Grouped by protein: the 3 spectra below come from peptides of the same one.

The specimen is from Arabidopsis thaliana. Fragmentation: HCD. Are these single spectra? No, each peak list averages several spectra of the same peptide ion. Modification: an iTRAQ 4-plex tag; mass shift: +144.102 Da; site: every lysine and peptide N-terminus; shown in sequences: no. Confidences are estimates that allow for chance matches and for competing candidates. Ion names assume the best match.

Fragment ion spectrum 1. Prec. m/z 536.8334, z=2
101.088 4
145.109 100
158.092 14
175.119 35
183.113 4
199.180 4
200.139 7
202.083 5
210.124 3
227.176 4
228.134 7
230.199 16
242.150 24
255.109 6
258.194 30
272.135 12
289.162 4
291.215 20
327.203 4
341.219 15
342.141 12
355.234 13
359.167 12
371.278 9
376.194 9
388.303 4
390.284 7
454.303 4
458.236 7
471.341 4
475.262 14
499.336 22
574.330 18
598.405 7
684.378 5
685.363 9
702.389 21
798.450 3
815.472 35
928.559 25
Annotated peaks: 145.109 intact tag; 175.119 y1; 815.472 y7; 258.194 b1; 242.150 int(IQ); 499.336 b3; 702.389 y6; 574.330 y5; 230.199 a1; 341.219 int(IQV); 475.262 y4; 158.092 y1-NH3; 272.135 y2-NH3; 359.167 y3-NH3; 371.278 b2; 376.194 y3; 685.363 y6-NH3; 228.134 int(QV); 458.236 y4-NH3; 598.405 b4; 200.139 int(QV-CO); 202.083 int(SN); 684.378 y6-H2O; 289.162 y2; 327.203 int(QVV); 471.341 a3; 798.450 y7-NH3
Proposed sequence: IIQVVSNR 0.99

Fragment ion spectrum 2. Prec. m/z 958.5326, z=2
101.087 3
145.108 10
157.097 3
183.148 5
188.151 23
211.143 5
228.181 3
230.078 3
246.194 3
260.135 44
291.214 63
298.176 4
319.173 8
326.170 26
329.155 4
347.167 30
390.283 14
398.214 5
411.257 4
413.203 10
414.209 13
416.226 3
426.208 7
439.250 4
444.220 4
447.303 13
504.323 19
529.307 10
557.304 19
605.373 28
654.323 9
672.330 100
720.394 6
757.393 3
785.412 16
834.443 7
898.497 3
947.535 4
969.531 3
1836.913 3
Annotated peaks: 672.330 b5; 291.214 y1; 260.135 b1; 347.167 b2; 605.373 y5; 326.170 int(PLD); 557.304 b4; 504.323 y4; 785.412 b6; 390.283 y2; 447.303 y3; 413.203 int(SPLD); 145.108 intact tag; 529.307 a4; 654.323 b5-H2O; 319.173 a2; 834.443 y7; 426.208 b3-H2O; 720.394 y6; 183.148 int(PL-CO); 211.143 int(PL); 439.250 int(PLDI); 298.176 int(SPL); 444.220 b3; 329.155 b2-H2O; 157.097 int(GV); 898.497 b7; 969.531 b8; 416.226 a3; 230.078 int(ND)
Proposed sequence: DSPLDIIAINDTGGVK 0.99

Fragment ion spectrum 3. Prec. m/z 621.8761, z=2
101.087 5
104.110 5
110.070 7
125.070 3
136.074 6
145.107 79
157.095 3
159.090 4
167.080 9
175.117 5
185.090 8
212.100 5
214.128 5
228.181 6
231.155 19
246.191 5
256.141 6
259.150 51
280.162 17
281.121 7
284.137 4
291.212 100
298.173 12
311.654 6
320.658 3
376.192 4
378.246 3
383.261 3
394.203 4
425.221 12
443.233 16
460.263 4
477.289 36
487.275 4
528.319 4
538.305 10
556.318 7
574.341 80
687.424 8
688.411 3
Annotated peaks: 291.212 y1; 574.341 y3; 145.107 intact tag; 259.150 b1; 477.289 y2; 231.155 a1; 280.162 int(PSL-H2O); 443.233 b3; 425.221 b3-H2O; 298.173 int(PSL); 538.305 b4-H2O; 167.080 int(PS-H2O); 687.424 y4; 185.090 int(PS); 556.318 b4; 256.141 int(PW-CO); 284.137 int(PW); 159.090 immonium W; 460.263 y2-NH3; 528.319 a4; 157.095 int(PS-CO)
Proposed sequence: NPSLLPWK 0.99

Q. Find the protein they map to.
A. Glyceraldehyde-3-phosphate dehydrogenase GAPA1, chloroplastic (GAPA1, P25856).

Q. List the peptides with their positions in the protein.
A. DSPLDIIAINDTGGVK (85-100), IIQVVSNR (133-140), NPSLLPWK (141-148).

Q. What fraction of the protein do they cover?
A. The covered part amounts to 32 of 396 residues (8%).